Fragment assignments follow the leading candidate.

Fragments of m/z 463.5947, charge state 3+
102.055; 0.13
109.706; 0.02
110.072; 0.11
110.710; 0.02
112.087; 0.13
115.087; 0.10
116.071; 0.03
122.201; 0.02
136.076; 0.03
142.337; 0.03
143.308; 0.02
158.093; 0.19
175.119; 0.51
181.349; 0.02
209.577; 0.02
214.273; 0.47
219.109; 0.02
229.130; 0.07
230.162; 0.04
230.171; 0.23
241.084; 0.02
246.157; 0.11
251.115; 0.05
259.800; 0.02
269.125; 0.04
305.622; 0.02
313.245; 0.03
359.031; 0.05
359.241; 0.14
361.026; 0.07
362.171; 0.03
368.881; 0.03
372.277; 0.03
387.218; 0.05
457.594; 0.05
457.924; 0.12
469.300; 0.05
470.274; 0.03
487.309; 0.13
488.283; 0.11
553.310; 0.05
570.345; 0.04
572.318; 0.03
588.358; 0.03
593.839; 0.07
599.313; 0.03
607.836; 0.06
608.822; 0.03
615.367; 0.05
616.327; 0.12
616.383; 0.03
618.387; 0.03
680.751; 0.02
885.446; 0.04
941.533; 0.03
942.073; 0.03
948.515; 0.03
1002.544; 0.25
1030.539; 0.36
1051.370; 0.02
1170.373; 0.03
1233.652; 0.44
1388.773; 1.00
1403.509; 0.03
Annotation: 102.06: a1, 112.09: Imm-R-NH3, 158.09: y1-NH3, 175.12: y1, 229.13: y2-NH3, 230.17: whole tag, 246.16: y2, 359.24: y3, 387.22: y6++, 457.59: parent-H2O+++, 457.92: parent-NH3+++, 469.30: b2-H2O, 470.27: y4-H2O, 487.31: b2, 488.28: y4, 572.32: b7++, 588.36: a3, 607.84: b8++, 885.45: y7-NH3, 1002.54: a6, 1030.54: b6, 1388.77: parent
Proposed sequence: EK[+229.1629]EREEIAR
Confidence: 99%
Molecular formula: C55[13C]4H102N17[15N]O20; Calculated monoisotopic mass: 1387.7622 Da; Precursor mass error: +0.0 ppm; Bond coverage: 6 of 8; Organism: Homo sapiens; Order taken from the database: E1-K2, R4-E5

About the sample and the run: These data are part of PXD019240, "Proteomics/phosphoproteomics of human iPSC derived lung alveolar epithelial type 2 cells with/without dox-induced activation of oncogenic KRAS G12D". The sample analysed here came from Homo sapiens. Peptides were generated by digestion with trypsin. The measurements were made on Q Exactive HF-X. Charge deconvolution was applied to those fragments whose charge was readable.